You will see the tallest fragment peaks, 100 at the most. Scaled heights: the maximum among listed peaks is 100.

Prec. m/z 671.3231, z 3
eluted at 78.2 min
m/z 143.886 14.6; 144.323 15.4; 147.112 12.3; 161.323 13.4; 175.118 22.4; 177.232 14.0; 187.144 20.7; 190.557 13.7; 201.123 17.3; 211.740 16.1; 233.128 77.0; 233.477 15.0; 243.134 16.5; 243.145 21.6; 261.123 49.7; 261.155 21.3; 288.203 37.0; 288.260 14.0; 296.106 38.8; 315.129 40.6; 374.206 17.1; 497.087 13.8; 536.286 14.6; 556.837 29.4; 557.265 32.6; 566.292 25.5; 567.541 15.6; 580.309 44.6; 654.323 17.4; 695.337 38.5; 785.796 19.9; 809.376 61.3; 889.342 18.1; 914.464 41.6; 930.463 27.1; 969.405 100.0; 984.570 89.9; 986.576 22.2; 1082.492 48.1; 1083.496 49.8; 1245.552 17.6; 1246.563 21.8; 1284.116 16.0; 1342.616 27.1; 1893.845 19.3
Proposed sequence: NKDQAIPYIC(cam)NDYEIR
Assignment confidence: 0.99
Calculated mass: 2010.9469 Da
Matched intensity: 46%
Cleavages seen: 11 of 15
Observed mass: 2010.947 Da
Residues whose order the peaks leave open: N1-K2, D3-A5, Y13-E14
Peaks accounted for: 175.12 (y1); 288.20 (y2); 580.31 (y4); 695.34 (y5); 809.38 (y6); 969.41 (y7); 1082.49 (y8); 1245.55 (y9); 1342.62 (y10); 243.15 (b2); 557.27 (b5); 930.46 (b8); 315.13 (DQA internal); 374.21 (IPY internal); 1083.50 (y8 iso1); 1246.56 (y9 iso1)

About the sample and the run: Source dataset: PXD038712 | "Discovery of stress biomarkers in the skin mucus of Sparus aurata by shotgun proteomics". The biological source of the sample is Sparus aurata. Sample conditions: material: skin mucus; treatment: hypoxia. Protease for the digest: trypsin. Acquisition was done on Q Exactive.